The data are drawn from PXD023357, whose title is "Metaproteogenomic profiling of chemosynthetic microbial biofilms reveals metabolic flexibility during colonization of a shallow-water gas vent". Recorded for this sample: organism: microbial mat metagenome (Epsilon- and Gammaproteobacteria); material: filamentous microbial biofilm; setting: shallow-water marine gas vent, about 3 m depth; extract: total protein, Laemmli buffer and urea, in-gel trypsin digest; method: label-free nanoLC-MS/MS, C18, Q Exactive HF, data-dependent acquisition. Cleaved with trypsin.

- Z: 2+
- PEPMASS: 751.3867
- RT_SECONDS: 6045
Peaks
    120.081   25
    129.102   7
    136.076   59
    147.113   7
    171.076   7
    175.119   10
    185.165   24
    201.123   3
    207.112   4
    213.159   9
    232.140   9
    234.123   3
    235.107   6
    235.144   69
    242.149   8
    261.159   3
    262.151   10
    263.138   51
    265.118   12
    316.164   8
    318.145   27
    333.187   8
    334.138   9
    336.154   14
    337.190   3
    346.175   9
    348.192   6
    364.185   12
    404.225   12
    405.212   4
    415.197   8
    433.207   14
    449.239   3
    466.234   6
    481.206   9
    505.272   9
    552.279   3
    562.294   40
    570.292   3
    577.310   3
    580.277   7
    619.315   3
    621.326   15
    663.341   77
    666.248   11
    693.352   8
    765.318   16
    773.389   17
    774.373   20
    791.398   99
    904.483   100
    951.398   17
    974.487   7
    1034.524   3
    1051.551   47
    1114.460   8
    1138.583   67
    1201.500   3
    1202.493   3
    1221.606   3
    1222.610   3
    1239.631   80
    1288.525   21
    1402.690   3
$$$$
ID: VYTSFLQTGTATGR 0.99
Error: +1.1 ppm
Explained intensity: 81%
Cleavages seen: 13 of 13
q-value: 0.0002
What each peak is: y1 +R = 175.119; y2 +G = 232.140; y3 +T = 333.187; y4 +A = 404.225; y5 +T = 505.272; y6 +G = 562.294; y7 +T = 663.341; y8 +Q = 791.398; y9 +L = 904.483; y10 +F = 1051.551; y11 +S = 1138.583; y12 +T = 1239.631; y13 +Y = 1402.690; b2 +VY = 263.138; b3 +T = 364.185; y3-NH3 = 316.164; y8-H2O = 773.389; y8-NH3 = 774.373; y10-NH3 = 1034.524; y12-NH3 = 1222.610; b3-H2O = 346.175; b4-H2O = 433.207; b5-H2O = 580.277; b6-H2O = 693.352; a2 = 235.144; int SF-CO = 207.112; int SF = 235.107; int LQ = 242.149; int FL = 261.159; int YT = 265.118; int TSF-H2O = 318.145; int TSF = 336.154; int SFL = 348.192; int TSFL = 449.239; immonium F = 120.081; immonium Y = 136.076